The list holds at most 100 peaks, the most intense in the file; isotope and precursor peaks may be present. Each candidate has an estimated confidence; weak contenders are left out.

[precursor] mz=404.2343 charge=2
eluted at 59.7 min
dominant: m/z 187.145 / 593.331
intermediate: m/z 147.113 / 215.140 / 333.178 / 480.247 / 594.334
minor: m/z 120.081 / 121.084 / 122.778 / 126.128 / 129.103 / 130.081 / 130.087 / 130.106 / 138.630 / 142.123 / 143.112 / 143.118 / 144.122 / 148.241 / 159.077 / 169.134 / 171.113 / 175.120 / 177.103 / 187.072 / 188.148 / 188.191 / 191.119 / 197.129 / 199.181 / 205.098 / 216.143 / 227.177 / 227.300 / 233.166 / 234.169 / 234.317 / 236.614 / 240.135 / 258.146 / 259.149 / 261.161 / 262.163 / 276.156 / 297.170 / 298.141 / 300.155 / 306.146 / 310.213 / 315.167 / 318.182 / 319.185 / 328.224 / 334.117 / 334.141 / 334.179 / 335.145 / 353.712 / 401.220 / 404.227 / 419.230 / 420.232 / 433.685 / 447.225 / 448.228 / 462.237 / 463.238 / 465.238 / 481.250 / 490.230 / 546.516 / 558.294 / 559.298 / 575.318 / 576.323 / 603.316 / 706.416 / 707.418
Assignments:
147.113 y1
276.156 y2
333.178 y3
480.247 y4
593.331 y5
297.170 y5 2+
706.416 y6
353.712 y6 2+
215.140 b2
328.224 b3
129.103 y1-H2O
130.087 y1-NH3
258.146 y2-H2O
315.167 y3-H2O
462.237 y4-H2O
575.318 y5-H2O
197.129 b2-H2O
310.213 b3-H2O
187.145 a2
159.077 GE-CO internal
177.103 FG-CO internal
187.072 GE internal
199.181 LL-CO internal
205.098 FG internal
227.177 LL internal
233.166 LF-CO internal
261.161 LF internal
318.182 LFG internal
334.141 FGE internal
447.225 LFGE internal
120.081 F immonium
121.084 F immonium 13C
130.106 y1-H2O 13C
188.148 a2 13C
216.143 b2 13C
234.169 LF-CO internal 13C
259.149 y2-H2O 13C
262.163 LF internal 13C
319.185 LFG internal 13C
334.179 y3 13C
335.145 FGE internal 13C
448.228 LFGE internal 13C
463.238 y4-H2O 13C
481.250 y4 13C
576.323 y5-H2O 13C
594.334 y5 13C
707.418 y6 13C
ID: TLLFGEK
Confidence in the match: good
Not ruled out: none
Mods: none | Formula: C38H62N8O11 | Calculated mass: 806.4538 Da | Error: +0.3 ppm | Matched intensity: 93%

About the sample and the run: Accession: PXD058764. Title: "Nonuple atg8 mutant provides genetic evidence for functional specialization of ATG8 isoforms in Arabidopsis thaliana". The sample was prepared from Arabidopsis thaliana. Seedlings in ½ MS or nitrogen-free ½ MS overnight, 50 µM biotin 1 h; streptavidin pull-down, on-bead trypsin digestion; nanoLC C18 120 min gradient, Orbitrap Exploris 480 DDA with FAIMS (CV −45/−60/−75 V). Recorded for this sample: strain: Col-0; material: seedlings, 7-day-old; extract: streptavidin pull-down of biotinylated proteins, on-bead trypsin digest. Proteins were proteolysed with trypsin. For these measurements the instrument was Orbitrap Exploris 480 and fragmentation was done by HCD.